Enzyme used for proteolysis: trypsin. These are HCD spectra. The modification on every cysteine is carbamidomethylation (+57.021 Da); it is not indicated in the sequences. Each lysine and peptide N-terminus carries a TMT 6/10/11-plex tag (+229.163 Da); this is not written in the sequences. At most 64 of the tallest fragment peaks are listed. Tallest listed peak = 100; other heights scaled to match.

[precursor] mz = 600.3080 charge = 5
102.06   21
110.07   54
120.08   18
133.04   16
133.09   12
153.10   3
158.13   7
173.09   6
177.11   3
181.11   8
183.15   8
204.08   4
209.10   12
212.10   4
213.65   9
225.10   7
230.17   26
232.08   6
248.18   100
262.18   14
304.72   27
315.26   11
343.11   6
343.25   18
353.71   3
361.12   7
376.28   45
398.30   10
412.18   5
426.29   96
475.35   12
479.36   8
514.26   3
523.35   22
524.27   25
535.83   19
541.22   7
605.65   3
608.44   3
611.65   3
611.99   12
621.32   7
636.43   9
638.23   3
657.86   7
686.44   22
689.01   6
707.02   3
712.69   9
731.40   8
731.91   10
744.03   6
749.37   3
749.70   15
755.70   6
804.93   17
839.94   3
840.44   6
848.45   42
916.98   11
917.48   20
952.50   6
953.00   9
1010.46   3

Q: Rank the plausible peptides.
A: LT[Phospho]PLEACAHSFFDELRDPNVK
Conf.: 99%
Lower-ranked matches: none in contention

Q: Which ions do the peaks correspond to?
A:
102.06	immonium E
110.07	immonium H
120.08	immonium F
133.04	immonium C(cam)
181.11	int. AH-CO
204.08	int. AC-CO
209.10	int. AH
212.10	int. PN
225.10	int. HS
230.17	tag ion
232.08	int. AC
315.26	a_1
343.11	int. EAC-H2O
343.25	b_1
361.12	int. EAC
376.28	y_1
426.29	b_2-H3PO4
475.35	y_2
514.26	int. DELR
523.35	b_3-H3PO4
524.27	b_2
535.83	y_7 2+
611.65	y_13 3+
621.32	b_3
636.43	b_4-H3PO4
657.86	y_9 2+
686.44	y_4
731.40	y_10 2+
731.91	y_10 2+ isotope
804.93	y_11 2+
839.94	y_12-NH3 2+
840.44	y_12-NH3 2+ isotope
848.45	y_12 2+
916.98	y_13 2+
917.48	y_13 2+ isotope
952.50	y_14 2+
953.00	y_14 2+ isotope

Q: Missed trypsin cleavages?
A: n = 1; after R16.

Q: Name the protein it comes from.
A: Glycogen synthase kinase-3 beta (Gsk3b, Q9WV60), residues 329 to 349.

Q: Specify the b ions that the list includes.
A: b1, b2 and b3.